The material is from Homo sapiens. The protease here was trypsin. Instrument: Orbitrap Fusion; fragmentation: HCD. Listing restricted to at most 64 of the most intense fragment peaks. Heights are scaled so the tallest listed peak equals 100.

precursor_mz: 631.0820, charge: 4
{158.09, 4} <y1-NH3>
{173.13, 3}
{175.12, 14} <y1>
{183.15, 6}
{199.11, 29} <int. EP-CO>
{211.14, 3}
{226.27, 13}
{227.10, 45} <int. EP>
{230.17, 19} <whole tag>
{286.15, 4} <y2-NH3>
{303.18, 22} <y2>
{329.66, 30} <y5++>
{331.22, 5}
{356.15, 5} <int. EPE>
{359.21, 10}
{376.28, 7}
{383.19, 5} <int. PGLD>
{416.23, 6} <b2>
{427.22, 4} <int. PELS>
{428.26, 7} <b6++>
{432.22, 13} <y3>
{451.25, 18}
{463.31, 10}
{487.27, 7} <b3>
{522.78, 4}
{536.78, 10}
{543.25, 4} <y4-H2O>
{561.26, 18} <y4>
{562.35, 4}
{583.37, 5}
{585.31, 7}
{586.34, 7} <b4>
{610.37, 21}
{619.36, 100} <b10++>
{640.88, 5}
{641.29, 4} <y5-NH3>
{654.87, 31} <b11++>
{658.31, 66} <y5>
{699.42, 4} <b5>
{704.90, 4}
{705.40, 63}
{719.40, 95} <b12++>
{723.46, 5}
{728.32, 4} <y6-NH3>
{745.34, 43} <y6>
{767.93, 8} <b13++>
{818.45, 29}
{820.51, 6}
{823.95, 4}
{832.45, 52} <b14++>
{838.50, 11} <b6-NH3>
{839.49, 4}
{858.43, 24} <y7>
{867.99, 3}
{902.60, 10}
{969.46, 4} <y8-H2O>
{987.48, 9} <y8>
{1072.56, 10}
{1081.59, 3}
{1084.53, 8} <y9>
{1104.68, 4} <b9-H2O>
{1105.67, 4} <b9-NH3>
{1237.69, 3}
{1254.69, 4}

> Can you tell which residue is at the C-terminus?
Residue: arginine (R).

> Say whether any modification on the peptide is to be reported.
Yes, it carries a TMT 6/10/11-plex tag on the N-terminus.

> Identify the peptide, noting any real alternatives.
[+229.1629]-GEAVLRPGLDAEPELSPEEQR
How sure: 0.99

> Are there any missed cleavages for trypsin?
It has none.

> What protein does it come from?
Protein cholesin (CHLSN, Q9BRJ6), residues 44 to 64.